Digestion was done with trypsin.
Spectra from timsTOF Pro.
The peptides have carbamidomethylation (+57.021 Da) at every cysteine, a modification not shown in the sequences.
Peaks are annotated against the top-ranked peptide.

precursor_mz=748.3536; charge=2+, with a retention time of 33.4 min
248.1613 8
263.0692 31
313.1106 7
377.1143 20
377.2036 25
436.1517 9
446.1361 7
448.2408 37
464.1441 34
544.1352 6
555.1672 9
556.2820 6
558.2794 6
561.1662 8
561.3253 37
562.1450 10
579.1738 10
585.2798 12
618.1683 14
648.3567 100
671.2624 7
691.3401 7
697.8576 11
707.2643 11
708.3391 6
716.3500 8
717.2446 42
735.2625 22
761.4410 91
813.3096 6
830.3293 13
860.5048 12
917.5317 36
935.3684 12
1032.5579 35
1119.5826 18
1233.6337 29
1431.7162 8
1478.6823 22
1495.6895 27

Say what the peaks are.
248.1613  y2
377.2036  y3
448.2408  y4
561.3253  y5
648.3567  y6
761.4410  y7
860.5048  y8
917.5317  y9
1032.5579  y10
1119.5826  y11
1233.6337  y12
263.0692  b2
377.1143  b3
464.1441  b4
579.1738  b5
735.2625  b7
446.1361  b4-18
561.1662  b5-18
562.1450  b5-17
671.2624  b7-64
717.2446  b7-18
830.3293  b8-18
436.1517  a4
707.2643  a7
716.3500  parent-64^2
1495.6895  parent

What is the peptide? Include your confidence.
{"DM[Oxidation]NSDGVISLAETK": "very strong"}

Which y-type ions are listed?
y2, y3, y4, y5, y6, y7, y8, y9, y10, y11 and y12.

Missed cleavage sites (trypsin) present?
It has none.